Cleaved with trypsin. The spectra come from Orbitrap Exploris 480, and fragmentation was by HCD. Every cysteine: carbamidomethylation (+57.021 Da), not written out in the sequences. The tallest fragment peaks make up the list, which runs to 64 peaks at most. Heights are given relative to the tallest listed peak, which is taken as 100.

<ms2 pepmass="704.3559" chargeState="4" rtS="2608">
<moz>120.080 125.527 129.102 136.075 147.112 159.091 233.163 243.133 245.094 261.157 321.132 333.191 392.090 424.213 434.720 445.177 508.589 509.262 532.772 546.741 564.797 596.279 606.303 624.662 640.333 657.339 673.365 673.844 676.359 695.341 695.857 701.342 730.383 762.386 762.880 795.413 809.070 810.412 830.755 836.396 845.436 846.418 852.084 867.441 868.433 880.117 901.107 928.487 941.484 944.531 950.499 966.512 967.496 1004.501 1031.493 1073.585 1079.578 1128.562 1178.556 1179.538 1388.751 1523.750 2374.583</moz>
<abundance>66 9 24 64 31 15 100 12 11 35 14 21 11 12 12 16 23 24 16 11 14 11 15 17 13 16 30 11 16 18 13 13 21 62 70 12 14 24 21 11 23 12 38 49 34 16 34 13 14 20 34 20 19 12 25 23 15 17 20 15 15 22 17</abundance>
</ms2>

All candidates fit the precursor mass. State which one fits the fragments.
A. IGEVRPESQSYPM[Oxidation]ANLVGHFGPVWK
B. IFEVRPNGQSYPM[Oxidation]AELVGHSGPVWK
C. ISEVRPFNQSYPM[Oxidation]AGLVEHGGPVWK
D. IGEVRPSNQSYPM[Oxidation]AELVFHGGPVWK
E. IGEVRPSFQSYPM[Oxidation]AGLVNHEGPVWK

Option B. The matched b and y ions number 3 for A, 17 for B, 3 for C, 3 for D and 3 for E.

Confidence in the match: 0.99
Peaks accounted for: 147.112 (y1), 333.191 (y2), 673.365 (y6), 810.412 (y7), 867.441 (y8), 966.512 (y9), 1079.578 (y10), 640.333 (y12^2), 1523.750 (y14), 762.386 (y14^2), 508.589 (y14^3), 809.070 (y22^3), 852.084 (y23^3), 901.107 (y24^3), 261.157 (b2), 1128.562 (b10), 564.797 (b10^2), 129.102 (y1-H2O), 730.383 (y14-CH4SO^2), 233.163 (a2), 243.133 (internal-EL), 245.094 (internal-PM[Oxidation]), 120.080 (Imm-F), 136.075 (Imm-Y), 159.091 (Imm-W), 762.880 (y14^2 13C)